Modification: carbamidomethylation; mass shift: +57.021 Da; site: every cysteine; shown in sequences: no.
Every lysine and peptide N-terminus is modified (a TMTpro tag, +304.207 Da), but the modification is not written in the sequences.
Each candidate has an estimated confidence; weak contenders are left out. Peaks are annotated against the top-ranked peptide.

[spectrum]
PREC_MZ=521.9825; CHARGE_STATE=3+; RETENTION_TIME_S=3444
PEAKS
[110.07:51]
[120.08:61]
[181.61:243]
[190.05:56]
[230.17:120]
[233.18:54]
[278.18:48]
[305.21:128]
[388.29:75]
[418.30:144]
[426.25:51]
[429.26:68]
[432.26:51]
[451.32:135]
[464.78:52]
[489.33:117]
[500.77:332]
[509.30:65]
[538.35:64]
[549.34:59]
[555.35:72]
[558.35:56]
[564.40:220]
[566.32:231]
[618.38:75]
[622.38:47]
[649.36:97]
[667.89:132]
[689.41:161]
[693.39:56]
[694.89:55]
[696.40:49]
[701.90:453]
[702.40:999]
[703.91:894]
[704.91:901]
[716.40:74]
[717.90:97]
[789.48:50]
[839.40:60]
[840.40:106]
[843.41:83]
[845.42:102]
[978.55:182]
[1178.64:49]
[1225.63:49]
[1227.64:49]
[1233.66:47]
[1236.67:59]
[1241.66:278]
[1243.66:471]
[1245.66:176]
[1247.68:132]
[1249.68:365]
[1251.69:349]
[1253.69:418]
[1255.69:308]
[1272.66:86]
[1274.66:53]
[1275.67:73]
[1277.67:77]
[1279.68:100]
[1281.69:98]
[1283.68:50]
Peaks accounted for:
- immonium F, 120.08
- whole tag, 305.21
- y1, 451.32
- b2, 509.30
- y2, 564.40
- b3, 622.38
Possible peptides:
1. GFIAGIDLK plus a sodium ion in place of a proton (+21.982 Da), site not determined (outside chance)

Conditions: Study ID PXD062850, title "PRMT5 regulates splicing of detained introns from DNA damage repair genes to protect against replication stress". The specimen is from Homo sapiens. The sample: material: Merkel cell carcinoma cells. The protease here was trypsin. MS/MS on Orbitrap Eclipse, fragmentation by HCD.